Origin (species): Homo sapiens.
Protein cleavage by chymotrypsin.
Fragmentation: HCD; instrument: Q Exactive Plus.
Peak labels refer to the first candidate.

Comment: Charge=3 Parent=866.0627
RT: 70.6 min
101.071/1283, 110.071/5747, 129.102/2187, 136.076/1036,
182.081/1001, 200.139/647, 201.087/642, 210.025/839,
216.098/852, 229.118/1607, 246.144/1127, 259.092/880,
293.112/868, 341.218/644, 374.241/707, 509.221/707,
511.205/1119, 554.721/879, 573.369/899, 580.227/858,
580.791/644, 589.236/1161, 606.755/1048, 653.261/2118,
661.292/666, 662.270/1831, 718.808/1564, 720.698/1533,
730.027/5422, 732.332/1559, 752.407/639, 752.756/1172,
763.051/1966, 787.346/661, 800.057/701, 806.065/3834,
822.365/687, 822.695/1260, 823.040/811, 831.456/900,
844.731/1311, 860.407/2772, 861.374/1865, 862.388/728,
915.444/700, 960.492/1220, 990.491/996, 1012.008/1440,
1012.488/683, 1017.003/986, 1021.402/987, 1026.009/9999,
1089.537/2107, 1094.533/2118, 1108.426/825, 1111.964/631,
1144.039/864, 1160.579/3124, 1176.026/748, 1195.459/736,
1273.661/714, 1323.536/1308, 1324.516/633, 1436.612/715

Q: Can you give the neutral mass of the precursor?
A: 2595.166 Da, calculated as (m/z − 1.00728) × 3.

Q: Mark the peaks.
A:
ion	m/z
y10	1160.579
b11-H2O++	653.261
y19-NH3++	1094.533
y9	1089.537
b7	861.374
b11++	662.270
y2-NH3	229.118
b12++	718.808
b6	732.332
prec-CH4SO+++	844.731
b11	1323.536
immonium Q	101.071
y8	960.492
b10-H2O++	589.236
y2	246.144
b8++	511.205
b8	1021.402
y7	831.456
y5	573.369
b9++	554.721
b9	1108.426
b20++	1176.026
b10	1195.459
b12	1436.612
y11	1273.661
y3	374.241
b5	661.292
y10++	580.791
b19++	1111.964

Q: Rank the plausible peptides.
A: M(ox)EDRIAEC(cam)SSQLAEEEEKAKNL
How sure: 99%
Other candidates: none found